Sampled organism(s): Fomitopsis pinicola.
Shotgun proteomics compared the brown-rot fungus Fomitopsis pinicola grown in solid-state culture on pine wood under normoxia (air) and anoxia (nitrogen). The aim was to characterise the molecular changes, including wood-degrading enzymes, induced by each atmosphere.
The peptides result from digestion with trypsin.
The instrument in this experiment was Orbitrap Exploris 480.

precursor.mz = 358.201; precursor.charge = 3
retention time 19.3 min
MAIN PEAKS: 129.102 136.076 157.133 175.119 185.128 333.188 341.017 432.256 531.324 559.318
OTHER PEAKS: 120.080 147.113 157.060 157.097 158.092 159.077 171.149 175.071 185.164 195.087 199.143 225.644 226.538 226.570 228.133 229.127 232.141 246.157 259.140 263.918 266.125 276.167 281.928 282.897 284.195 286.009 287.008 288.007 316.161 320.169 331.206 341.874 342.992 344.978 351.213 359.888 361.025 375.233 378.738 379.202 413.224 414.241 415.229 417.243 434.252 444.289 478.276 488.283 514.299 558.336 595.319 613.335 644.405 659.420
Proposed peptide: AGHIVYGVTR - secure
Modifications: none
Monoisotopic mass: 1071.5825 Da
Intensity explained: 24%
Explained peaks:
| m/z | ion |
|---|---|
| 136.076 | Imm-Y |
| 158.092 | y1-NH3 |
| 175.119 | y1 |
| 259.140 | y2-NH3 |
| 266.125 | b3 |
| 276.167 | y2 |
| 375.233 | y3 |
| 414.241 | y4-H2O |
| 415.229 | y4-NH3 |
| 432.256 | y4 |
| 478.276 | b5 |
| 595.319 | y5 |